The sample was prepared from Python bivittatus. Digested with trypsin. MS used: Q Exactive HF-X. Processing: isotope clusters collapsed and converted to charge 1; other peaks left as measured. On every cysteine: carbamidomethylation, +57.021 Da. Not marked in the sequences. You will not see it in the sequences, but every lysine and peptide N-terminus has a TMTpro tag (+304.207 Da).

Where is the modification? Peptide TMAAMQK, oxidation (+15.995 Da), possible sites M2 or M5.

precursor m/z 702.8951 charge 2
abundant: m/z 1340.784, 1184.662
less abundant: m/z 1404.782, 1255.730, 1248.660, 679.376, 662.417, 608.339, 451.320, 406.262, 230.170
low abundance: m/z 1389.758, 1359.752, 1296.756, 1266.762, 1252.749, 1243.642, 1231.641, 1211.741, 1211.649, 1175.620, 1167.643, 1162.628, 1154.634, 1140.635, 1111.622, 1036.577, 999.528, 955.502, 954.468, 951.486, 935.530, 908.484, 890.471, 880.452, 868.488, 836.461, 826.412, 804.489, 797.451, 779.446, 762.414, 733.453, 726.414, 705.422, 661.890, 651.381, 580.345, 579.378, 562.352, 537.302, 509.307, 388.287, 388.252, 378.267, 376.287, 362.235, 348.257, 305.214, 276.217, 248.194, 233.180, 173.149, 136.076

b2 at 537.302, b3 at 608.339 and b4 at 679.376 can be matched with the modification on M5, but not with it on M2. Site = M5; peptide = TMAAM[Oxidation]QK.

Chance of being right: 0.99
Annotated peaks: 1404.782 [p], 679.376 [b4], 608.339 [b3], 406.262 [b1], 451.320 [y1], 662.417 [y3-CH4SO], 537.302 [b2], 733.453 [y4-CH4SO], 579.378 [y2], 305.214 [intact tag], 762.414 [b5-CH4SO], 935.530 [y6-CH4SO], 804.489 [y5-CH4SO], 890.471 [b6-CH4SO], 726.414 [y3], 826.412 [b5], 797.451 [y4], 580.345 [a3], 999.528 [y6], 378.267 [a1], 868.488 [y5], 562.352 [y2-NH3], 651.381 [a4], 954.468 [b6], 509.307 [a2], 779.446 [y4-H2O]